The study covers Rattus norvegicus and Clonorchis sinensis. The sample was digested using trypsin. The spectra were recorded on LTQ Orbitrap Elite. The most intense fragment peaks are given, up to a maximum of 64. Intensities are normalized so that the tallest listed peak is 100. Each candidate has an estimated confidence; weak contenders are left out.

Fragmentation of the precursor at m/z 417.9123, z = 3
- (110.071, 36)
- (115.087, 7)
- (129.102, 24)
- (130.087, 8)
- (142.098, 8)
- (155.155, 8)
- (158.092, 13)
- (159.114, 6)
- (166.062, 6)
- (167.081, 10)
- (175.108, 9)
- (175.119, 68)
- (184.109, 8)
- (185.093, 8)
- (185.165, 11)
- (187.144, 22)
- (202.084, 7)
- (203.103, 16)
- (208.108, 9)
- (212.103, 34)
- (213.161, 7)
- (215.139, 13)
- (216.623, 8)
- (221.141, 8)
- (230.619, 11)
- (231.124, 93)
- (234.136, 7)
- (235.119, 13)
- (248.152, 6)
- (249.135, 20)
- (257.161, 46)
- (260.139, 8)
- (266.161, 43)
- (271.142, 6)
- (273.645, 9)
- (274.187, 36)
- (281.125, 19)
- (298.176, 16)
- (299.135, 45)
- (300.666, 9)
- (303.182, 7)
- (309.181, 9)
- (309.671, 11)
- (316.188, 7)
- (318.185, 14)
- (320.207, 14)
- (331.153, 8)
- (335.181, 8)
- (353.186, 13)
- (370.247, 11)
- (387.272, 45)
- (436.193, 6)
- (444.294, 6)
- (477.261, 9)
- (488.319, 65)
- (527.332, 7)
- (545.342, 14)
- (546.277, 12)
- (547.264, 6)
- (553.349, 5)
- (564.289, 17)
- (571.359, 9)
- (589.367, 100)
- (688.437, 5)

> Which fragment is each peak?
y1 (175.119); y2 (274.187); y3 (387.272); y4 (488.319); y5 (589.367); y6 (688.437); b2 (266.161); b4 (477.261); b5 (564.289); y1-NH3 (158.092); y2-NH3 (257.161); y3-NH3 (370.247); y5-H2O (571.359); b2-H2O (248.152); b2-NH3 (249.135); b4-NH3 2+ (230.619); b5-H2O (546.277); b5-NH3 (547.264); b5-H2O 2+ (273.645); TT-CO internal (175.108); PN-CO internal (184.109); TT-H2O internal (185.093); IV-CO internal (185.165); TI-CO internal (187.144); NS internal (202.084); TT internal (203.103); PN internal (212.103); IV internal (213.161); TI internal (215.139); HP internal (235.119); PNS-H2O internal (281.125); TTI-H2O internal (298.176); PNS internal (299.135); TTI internal (316.188); HPNS internal (436.193); immonium H (110.071)

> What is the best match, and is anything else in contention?
KHPNSVTTIVR, very high

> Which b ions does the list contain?
b2, b4 and b5.

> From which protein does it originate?
Fatty acid-binding protein type 3 (CSKR_203997, A0A8T1MT34, Clonorchis sinensis), residues 97 to 107 (not unique: other genes encoding it, 1).

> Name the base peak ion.
m/z 589.367 corresponds to y5, i.e. the last 5 residues (TTIVR), charge 1+.